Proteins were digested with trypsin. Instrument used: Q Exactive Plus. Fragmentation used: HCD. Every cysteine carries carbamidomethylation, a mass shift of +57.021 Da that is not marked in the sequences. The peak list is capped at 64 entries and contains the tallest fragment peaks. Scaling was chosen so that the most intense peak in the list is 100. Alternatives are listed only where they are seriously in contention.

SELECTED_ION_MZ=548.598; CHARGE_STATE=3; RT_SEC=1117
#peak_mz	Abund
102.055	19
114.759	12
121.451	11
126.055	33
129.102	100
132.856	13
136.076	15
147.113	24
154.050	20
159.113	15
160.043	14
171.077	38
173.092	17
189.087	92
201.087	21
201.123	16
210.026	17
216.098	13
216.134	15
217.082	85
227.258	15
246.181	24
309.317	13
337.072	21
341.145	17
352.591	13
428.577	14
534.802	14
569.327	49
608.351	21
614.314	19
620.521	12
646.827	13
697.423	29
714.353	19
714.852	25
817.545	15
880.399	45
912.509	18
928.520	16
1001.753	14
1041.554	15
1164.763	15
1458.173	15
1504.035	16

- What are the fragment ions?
  E immonium = 102.055 | y1-H2O = 129.102 | y1 = 147.113 | a2 = 189.087 | b2 = 217.082 | y2 = 246.181 | y5 = 569.327 | y11^2+ = 614.314 | y6 = 697.423 | y13^2+ = 714.353 | y13^2+ iso1 = 714.852 | y8 = 912.509 | y9 = 1041.554

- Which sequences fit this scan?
  SEEADAESQKPPEVK
ID confidence: very strong